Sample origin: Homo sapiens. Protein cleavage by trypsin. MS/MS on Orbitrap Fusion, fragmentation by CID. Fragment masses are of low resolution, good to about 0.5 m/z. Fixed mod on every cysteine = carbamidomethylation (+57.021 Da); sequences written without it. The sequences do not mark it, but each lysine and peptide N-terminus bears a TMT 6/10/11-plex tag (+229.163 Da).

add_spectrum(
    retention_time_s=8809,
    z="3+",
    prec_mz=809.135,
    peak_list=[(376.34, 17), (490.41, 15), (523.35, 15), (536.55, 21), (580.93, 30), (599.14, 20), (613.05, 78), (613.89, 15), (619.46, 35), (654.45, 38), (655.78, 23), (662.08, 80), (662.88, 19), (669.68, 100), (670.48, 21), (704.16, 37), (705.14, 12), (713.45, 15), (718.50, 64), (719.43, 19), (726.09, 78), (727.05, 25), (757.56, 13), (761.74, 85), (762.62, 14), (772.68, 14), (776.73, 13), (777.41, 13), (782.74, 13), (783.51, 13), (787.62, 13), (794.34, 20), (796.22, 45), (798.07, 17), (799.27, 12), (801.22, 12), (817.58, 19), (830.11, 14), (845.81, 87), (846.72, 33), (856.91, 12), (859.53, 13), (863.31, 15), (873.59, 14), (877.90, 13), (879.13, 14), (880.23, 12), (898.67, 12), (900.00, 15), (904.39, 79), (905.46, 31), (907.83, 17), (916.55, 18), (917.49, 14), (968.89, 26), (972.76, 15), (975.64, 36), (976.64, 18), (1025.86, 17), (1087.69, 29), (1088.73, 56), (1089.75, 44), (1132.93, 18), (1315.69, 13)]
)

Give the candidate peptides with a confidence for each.
ASLPNFLDHIIASVVENK
ID confidence: 99%

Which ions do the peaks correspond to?
376.34  y1
490.41  y2
523.35  y12+++
613.05  b9++
619.46  y3
669.68  b10++
718.50  y4
719.43  y4 13C
726.09  b11++
761.74  b12++
796.22  b13-H2O++
817.58  y5
859.53  b6
904.39  b15++
968.89  b16++
972.76  b7
975.64  y7
976.64  y7 13C
1025.86  b17++
1087.69  b8
1088.73  y8
1089.75  y8 13C

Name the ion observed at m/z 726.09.
m/z 726.09 = b11++; the first 11 residues (ASLPNFLDHII), charge 2+.

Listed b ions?
b6, b7, b8, b9, b10, b11, b12, b15, b16 and b17.

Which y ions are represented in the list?
y1, y2, y3, y4, y5, y7, y8 and y12.

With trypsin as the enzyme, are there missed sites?
There are none.